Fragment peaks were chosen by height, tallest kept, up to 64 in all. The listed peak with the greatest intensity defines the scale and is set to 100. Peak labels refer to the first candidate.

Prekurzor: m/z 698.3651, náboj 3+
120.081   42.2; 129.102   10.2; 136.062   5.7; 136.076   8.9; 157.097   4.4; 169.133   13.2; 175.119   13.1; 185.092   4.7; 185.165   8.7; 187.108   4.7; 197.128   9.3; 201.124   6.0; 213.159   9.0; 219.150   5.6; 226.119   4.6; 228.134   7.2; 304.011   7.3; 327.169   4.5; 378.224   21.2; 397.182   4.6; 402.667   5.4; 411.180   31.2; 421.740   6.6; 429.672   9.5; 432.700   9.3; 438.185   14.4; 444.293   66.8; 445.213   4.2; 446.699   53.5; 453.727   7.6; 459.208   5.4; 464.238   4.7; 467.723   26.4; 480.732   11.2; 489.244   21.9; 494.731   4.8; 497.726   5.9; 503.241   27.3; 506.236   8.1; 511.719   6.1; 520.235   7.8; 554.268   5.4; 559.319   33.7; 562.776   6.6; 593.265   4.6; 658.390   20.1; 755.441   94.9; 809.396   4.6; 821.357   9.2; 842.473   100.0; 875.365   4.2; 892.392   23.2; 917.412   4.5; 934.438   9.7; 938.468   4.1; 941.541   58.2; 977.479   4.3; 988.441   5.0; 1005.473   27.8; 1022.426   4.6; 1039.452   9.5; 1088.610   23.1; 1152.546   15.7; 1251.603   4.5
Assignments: 175.119 y1 +R, 444.293 y4 +GIV, 559.319 y5 +D, 658.390 y6 +V, 755.441 y7 +P, 378.224 y7++, 842.473 y8 +S, 421.740 y8++, 941.541 y9 +V, 1088.610 y10 +F, 934.438 b8, 467.723 b8++, 1005.473 b9 +A, 503.241 b9++, 1152.546 b10 +F, 1251.603 b11 +V, 917.412 b8-NH3, 459.208 b8-NH3++, 988.441 b9-NH3, 494.731 b9-NH3++, 977.479 a9, 157.097 SP-CO internal, 169.133 PV-CO internal, 185.092 SP internal, 185.165 IV-CO internal, 187.108 VS internal, 197.128 PV internal, 213.159 IV internal, 226.119 PQ internal, 593.265 PQTHE internal, 120.081 immonium F
Call: IPQTHENNAFVSPVDGIVR 99%
Molecular formula: C92H145N27O29
Backbone bonds with an ion: 9 of 18
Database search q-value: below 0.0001
From protein: Phosphatidylserine decarboxylase (HCBAA847_0360, A0AAI8MHK3)
Position in protein: 54-72
Protein's organism: Helicobacter cinaedi
Observed mass: 2092.073 Da
Order not fixed by the main ion series: I1-N8, G16-V18

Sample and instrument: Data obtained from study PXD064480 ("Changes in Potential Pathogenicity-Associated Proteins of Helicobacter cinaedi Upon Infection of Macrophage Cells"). Organism(s): Helicobacter cinaedi CCUG 18818 = ATCC BAA-847. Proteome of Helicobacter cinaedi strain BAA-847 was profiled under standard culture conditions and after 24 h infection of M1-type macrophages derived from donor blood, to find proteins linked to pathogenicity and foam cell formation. Experimental condition: strain: ATCC BAA-847. Proteins were proteolysed with trypsin. Spectrometer: Q Exactive HF.